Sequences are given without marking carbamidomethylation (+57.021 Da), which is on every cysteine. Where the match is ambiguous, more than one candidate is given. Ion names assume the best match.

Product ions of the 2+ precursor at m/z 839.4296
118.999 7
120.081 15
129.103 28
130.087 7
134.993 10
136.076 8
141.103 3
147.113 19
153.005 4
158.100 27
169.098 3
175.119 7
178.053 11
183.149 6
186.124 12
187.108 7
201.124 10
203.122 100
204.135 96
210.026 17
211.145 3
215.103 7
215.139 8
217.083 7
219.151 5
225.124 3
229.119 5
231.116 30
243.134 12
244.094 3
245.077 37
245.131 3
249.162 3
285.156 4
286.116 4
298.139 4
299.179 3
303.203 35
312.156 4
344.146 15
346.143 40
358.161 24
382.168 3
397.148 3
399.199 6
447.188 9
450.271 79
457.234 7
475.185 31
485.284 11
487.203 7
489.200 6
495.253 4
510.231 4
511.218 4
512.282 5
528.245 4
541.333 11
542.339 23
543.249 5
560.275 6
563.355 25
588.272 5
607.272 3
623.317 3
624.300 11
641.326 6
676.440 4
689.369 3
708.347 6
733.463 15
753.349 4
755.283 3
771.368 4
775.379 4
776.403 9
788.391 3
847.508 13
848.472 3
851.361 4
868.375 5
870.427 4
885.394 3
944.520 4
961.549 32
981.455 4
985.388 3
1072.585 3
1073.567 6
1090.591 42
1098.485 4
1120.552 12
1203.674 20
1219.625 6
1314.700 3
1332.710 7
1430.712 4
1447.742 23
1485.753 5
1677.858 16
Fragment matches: 120.081 F immonium, 129.103 y1-H2O, 130.087 y1-NH3, 147.113 y1, 186.124 y2-H2O, 187.108 y2-NH3, 203.122 a2, 204.135 y2, 215.103 int(VD), 215.139 int(EL-CO), 217.083 int(DE-CO), 225.124 int(EL-H2O), 231.116 b2, 243.134 int(EL), 244.094 int(EN), 245.077 int(DE), 285.156 int(NGL), 286.116 int(NNG), 303.203 y3, 344.146 int(VDE), 346.143 b3, 358.161 int(DEL), 399.199 int(NNGL), 447.188 a4, 450.271 y4, 475.185 b4, 487.203 int(DELE), 560.275 a5, 563.355 y5, 588.272 b5, 676.440 y6, 733.463 y7, 847.508 y8, 944.520 y9-NH3, 961.549 y9, 985.388 b9-NH3, 1072.585 y10-H2O, 1073.567 y10-NH3, 1090.591 y10, 1098.485 b10-NH3, 1203.674 y11, 1314.700 y12-H2O, 1332.710 y12, 1430.712 y13-NH3, 1447.742 y13, 1677.858 parent
Candidates: {"MVDELENNGLIFVGK": "near certain"}
PTMs: none
Formula: C74H120N18O24S
Mass error: +0.2 ppm
Cleavages seen: 13 of 14

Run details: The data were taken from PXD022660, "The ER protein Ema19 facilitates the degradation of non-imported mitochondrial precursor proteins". Species listed for the study: Chlamydomonas reinhardtii and Saccharomyces cerevisiae. Sample details: material: cell lysate; medium: full medium with 2% glucose; extract: GFP-Trap co-immunoprecipitation, on-bead tryptic digest. Enzyme: trypsin. For these measurements the instrument was Q Exactive HF. Peaks come from MaxQuant's processed lists, in which most multiply charged fragments are given as 1+.